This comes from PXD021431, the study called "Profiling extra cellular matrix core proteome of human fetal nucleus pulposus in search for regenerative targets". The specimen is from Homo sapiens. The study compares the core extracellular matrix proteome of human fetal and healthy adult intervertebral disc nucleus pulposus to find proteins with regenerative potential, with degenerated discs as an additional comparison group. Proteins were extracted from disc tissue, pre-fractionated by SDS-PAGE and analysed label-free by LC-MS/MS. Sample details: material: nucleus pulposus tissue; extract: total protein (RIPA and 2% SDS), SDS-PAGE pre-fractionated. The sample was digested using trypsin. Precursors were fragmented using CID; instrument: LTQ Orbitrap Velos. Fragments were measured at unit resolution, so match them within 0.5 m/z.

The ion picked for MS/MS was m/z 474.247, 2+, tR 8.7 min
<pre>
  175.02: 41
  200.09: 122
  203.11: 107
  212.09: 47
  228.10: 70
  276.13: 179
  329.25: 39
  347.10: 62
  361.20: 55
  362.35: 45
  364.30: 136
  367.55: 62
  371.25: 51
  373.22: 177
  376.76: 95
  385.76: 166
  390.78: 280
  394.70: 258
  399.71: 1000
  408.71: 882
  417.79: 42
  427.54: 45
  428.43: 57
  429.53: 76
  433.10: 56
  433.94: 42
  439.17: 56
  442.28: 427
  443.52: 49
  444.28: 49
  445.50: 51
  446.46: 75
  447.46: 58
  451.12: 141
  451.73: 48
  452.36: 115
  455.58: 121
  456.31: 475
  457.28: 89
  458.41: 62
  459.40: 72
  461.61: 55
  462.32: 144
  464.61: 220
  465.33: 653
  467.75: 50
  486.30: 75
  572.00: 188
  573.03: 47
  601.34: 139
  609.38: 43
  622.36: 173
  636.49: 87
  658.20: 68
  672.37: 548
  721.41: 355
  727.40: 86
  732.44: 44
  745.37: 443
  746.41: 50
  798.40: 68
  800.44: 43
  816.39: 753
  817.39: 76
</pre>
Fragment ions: 203.11 -> y2 +AL | 462.32 -> y5 +DGS | 672.37 -> y7 +PL | 800.44 -> y8 +K | 276.13 -> b2 +M[Oxidation]K | 373.22 -> b3 +P | 486.30 -> b4 +L | 601.34 -> b5 +D | 745.37 -> b7 +GS | 816.39 -> b8 +A | 408.71 -> b8++ | 329.25 -> y4-H2O | 444.28 -> y5-H2O | 727.40 -> b7-H2O | 798.40 -> b8-H2O | 465.33 -> precursor-H2O++ | 746.41 -> b7 M+1 | 817.39 -> b8 M+1
Sequences that fit:
* M[Oxidation]KPLDGSAL | very high
Formula: C40H70N10O14S
Share of listed intensity explained: 43%
Bonds covered: 7 of 8
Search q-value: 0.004
Source protein: Collagen alpha-3(VI) chain (COL6A3, P12111)
Taxon: Homo sapiens
Neutral mass: 946.479 Da
Residues the ladder does not order: G6-S7